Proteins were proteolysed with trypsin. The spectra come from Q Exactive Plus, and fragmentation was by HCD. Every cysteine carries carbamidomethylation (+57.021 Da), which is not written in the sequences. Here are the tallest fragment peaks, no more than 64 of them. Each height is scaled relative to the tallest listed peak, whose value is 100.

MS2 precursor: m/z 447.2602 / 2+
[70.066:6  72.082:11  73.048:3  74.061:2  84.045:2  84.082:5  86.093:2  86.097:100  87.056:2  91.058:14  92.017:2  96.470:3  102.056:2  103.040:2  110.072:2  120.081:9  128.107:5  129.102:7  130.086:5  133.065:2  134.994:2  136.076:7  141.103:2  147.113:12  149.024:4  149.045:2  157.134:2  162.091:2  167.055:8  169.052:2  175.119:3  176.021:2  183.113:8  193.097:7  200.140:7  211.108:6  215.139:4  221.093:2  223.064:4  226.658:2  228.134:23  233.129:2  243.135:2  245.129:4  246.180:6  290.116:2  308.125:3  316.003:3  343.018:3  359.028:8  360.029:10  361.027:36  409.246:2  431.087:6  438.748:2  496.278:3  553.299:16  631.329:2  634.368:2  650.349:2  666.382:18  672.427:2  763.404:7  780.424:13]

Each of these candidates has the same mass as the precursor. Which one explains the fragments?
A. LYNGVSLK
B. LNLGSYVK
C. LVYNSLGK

The answer is B.

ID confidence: firm
Interpreted peaks: imm. V (72.082), imm. K-NH3 (84.082), imm. L/I (86.097), imm. N (87.056), y1-H2O+ (129.102), y1-NH3+ (130.086), imm. Y (136.076), y1+ (147.113), a2+ (200.140), b2-NH3+ (211.108), b2+ (228.134), y2+ (246.180), int(GSY-H2O) (290.116), int(GSY) (308.125), y3+ (409.246), p-NH3++ (438.748), y4+ (496.278), y5+ (553.299), y6+ (666.382), y7-NH3+ (763.404), y7+ (780.424)